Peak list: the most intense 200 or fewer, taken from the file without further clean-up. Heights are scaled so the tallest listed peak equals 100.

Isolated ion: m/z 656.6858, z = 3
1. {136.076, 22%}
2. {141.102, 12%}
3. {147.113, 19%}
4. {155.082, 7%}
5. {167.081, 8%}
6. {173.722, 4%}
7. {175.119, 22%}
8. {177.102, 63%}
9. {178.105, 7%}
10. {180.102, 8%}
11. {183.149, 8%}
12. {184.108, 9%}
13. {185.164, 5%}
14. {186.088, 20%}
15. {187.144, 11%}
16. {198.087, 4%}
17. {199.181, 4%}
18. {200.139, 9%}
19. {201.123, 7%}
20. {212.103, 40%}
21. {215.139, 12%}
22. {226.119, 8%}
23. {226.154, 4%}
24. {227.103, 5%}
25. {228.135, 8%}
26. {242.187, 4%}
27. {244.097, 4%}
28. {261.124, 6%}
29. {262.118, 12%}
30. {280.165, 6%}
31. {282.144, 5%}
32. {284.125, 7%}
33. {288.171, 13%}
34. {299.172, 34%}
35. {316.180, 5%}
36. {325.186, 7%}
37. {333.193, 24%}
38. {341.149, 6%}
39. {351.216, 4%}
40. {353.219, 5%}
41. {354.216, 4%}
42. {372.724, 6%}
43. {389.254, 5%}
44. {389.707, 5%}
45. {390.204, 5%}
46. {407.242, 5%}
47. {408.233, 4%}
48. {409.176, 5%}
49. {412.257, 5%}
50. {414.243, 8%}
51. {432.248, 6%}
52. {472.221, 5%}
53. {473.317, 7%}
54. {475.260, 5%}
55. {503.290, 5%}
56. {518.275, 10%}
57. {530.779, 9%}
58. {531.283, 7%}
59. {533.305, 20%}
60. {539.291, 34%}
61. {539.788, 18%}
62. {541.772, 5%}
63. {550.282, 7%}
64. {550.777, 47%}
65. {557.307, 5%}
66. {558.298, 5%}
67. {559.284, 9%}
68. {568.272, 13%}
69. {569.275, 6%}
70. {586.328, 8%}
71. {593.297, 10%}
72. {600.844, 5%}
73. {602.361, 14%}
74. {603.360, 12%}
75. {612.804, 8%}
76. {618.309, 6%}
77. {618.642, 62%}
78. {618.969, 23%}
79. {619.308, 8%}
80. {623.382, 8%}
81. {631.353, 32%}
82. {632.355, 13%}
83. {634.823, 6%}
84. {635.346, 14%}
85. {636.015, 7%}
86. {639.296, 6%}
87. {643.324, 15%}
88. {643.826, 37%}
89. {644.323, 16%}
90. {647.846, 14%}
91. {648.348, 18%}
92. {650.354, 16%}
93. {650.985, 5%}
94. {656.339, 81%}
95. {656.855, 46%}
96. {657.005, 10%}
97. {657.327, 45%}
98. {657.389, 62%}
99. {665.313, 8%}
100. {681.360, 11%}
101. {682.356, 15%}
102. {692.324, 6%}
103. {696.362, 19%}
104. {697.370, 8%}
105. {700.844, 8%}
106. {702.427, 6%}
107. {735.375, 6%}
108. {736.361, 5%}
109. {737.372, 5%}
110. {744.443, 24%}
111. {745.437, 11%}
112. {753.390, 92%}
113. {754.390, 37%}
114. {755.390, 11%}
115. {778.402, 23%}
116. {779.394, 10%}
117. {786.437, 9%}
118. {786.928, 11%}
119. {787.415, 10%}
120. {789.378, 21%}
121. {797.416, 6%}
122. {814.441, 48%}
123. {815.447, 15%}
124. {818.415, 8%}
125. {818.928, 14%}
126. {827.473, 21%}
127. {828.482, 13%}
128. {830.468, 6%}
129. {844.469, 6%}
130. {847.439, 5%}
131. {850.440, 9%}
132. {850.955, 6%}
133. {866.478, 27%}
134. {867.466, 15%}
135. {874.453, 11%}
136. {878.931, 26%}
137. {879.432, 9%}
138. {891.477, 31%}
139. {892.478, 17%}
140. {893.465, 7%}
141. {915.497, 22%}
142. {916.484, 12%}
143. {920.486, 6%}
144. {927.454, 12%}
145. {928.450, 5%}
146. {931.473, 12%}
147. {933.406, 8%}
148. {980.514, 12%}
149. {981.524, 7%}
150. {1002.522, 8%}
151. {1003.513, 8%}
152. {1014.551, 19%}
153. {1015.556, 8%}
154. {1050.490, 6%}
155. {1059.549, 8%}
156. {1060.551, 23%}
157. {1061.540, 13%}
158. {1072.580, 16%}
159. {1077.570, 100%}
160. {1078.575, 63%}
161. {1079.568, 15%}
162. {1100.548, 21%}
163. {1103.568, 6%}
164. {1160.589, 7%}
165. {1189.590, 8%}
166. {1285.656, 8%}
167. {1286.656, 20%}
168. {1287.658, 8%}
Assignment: FK[+57.0215]GQILM[+15.9949]PNIGYGSNKK
ID confidence: uncertain, 40%
Other possibilities: [+57.0215]-FKGQILM[+15.9949]PNIGYGSNKK (outside chance, 30%); something else (outside chance, 30%)
These differ only in where the modification sits.
Measured neutral mass: 1967.036 Da
Matched peaks (top candidate):
136.076: imm(Y)
147.113: y1
299.172: GQI internal
316.180: b5++
325.186: PNI internal
333.193: b2
372.724: b6++
389.254: y3
412.257: GQIL internal
472.221: LM[+15.9949]PN internal
518.275: b4
530.779: y10-NH3++
531.283: y10-NH3++ 13C
533.305: y5
539.291: y10++
539.788: y10++ 13C
603.360: a5
612.804: y11++
631.353: b5
632.355: b5 13C
696.362: y6
697.370: y6 13C
735.375: y7-H2O
736.361: y7-NH3
744.443: b6
753.390: y7
754.390: y7 13C
755.390: y7 13C2
827.473: b7-CH4SO
828.482: b7-CH4SO 13C
866.478: y8
874.453: b7-NH3
891.477: b7
892.478: b7 13C
980.514: y9
981.524: y9 13C
1059.549: y10-H2O
1060.551: y10-NH3
1077.570: y10
1078.575: y10 13C

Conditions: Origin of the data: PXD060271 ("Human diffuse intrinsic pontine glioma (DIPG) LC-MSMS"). The sample was taken from Homo sapiens. Digestion: trypsin. The instrument in this experiment was Q Exactive HF; ions were fragmented by HCD.